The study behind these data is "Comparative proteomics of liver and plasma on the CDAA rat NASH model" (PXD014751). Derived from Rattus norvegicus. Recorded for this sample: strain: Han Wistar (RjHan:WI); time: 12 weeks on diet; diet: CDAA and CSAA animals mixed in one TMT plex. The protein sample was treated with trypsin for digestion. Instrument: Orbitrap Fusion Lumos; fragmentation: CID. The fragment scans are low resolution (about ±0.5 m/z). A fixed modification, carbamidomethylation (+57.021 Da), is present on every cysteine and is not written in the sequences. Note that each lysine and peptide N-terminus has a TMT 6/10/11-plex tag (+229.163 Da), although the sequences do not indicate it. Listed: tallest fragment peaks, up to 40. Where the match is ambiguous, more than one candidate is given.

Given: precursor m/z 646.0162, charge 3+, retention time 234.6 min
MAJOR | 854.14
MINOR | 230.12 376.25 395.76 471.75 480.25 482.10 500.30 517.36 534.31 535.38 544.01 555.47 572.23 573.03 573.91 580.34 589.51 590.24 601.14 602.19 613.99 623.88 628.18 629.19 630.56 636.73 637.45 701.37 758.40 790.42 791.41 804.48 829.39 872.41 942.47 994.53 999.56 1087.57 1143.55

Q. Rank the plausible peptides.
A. ELEDLLGFPLHGGVPN
Reliability: 0.99

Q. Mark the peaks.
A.
b14(2+)	854.14
y2	230.12
y8	790.42
b7	999.56
b7(2+)	500.30
b8(2+)	573.91
b5	829.39
y6	580.34
y10	994.53
y8 iso1	791.41

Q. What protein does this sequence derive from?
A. Acyl-CoA dehydrogenase family, member 10 (Acad10, A0ABZ3NNP8), residues 240 to 255; the same sequence is also encoded elsewhere (other genes: 1).

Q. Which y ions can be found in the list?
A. y2, y6, y8 and y10.

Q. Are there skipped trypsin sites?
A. Zero missed sites.